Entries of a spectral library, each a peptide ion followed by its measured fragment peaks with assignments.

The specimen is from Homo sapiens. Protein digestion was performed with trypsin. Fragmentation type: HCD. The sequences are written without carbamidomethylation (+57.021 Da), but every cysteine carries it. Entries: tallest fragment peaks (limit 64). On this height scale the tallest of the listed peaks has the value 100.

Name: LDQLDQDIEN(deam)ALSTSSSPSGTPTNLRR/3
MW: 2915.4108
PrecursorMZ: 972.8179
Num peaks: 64
175.120 6 y1
201.125 7 a2
214.157 5 internal-QL-CO
229.119 14 b2
242.151 3 internal-QL
244.094 16 internal-DQ
246.146 3
329.183 3 a3
339.168 5 b3-H2O
340.152 5 b3-NH3
357.179 61 b3
378.729 12 y6(2+)
425.241 3
442.271 3 a4
455.181 6
470.266 10 b4
472.208 11 internal-DQLD
549.807 18 y10(2+)
568.265 3 b5-NH3
583.242 8
585.294 11 b5
593.325 7 y11(2+)
636.842 8 y12(2+)
680.356 8 y13(2+)
696.330 3 b6-NH3
713.348 2 b6
730.880 8 y14(2+)
774.395 14 y15(2+)
774.896 14 y15(2+)+i
810.365 3 b7-H2O
811.349 3 b7-NH3
828.382 7 b7
830.942 15 y16(2+)
866.458 100 y17(2+)
890.775 16
900.975 2
901.464 3
906.451 2
914.962 5 y18-H2O(2+)
923.972 57 y18(2+)
961.469 3
967.151 5 p-NH3(3+)
979.486 11 y19-H2O(2+)
988.494 69 y19(2+)
1036.545 2
1045.036 48 y20(2+)
1081.563 2
1094.041 7 y21-NH3(2+)
1102.550 54 y21(2+)
1157.576 7 y22-H2O(2+)
1158.070 29 y22-NH3(2+)
1166.580 28 y22(2+)
1184.583 3
1206.569 4
1215.589 9 y23-NH3(2+)
1224.096 72 y23(2+)
1225.564 13
1272.631 2
1280.648 23 y24(2+)
1335.658 2 y25-H2O(2+)
1336.663 3
1402.656 3
1403.212 2
2495.397 2
Reliability: 99%